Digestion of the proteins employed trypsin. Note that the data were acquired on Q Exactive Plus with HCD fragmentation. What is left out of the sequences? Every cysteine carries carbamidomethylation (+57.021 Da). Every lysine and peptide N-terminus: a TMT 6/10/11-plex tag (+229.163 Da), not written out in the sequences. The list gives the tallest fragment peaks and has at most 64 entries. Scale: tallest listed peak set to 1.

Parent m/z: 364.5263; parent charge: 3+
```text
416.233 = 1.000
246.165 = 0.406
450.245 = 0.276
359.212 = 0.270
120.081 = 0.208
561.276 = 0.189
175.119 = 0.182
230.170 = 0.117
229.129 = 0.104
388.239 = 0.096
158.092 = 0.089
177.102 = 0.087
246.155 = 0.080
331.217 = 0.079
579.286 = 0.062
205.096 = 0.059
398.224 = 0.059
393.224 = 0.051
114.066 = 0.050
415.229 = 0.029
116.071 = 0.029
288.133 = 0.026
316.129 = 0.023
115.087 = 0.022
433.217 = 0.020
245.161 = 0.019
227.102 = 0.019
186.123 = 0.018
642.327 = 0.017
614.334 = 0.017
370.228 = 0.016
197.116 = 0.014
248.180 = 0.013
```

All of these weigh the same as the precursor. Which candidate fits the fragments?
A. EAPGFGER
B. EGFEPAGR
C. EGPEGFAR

Answer: C (EGPEGFAR).

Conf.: almost certain
Peak assignments:
  120.08 immonium F
  158.09 y1-NH3
  175.12 y1
  177.10 internal-GF-CO
  197.12 y3(2+)
  205.10 internal-GF
  227.10 internal-PE
  229.13 y2-NH3
  230.17 whole tag
  246.16 y2
  331.22 a1
  359.21 b1
  388.24 a2
  393.22 y3
  398.22 b2-H2O
  416.23 b2
  433.22 y4-NH3
  450.25 y4
  561.28 y5-H2O
  579.29 y5
  614.33 a4
  642.33 b4